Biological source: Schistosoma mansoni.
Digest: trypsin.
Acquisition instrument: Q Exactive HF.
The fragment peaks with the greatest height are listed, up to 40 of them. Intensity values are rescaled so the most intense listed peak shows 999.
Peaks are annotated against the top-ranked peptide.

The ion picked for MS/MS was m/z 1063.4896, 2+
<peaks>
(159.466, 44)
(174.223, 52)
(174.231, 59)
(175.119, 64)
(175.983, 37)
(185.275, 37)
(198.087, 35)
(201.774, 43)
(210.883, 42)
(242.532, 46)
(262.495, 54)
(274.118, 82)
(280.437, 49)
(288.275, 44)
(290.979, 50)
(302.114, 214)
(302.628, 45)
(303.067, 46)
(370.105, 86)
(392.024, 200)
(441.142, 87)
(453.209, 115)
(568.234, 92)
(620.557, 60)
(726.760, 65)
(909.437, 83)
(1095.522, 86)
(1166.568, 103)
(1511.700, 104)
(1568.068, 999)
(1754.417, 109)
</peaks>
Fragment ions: y1 +R = 175.12 | y3 +YD = 453.21 | y4 +D = 568.23 | y7 +LLD = 909.44 | y9 +SV = 1095.52 | y10 +A = 1166.57 | b2 +DW = 302.11 | a2 = 274.12
Likeliest peptide: DWLSNTNEASVLLDDYDR, very likely
PTMs: none; Chemical formula: C91H136N24O35; Matched intensity: 26%; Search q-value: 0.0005; From protein: Eukaryotic translation initiation factor 2c,putative (A0A5K4EIZ2); Protein's organism: Schistosoma mansoni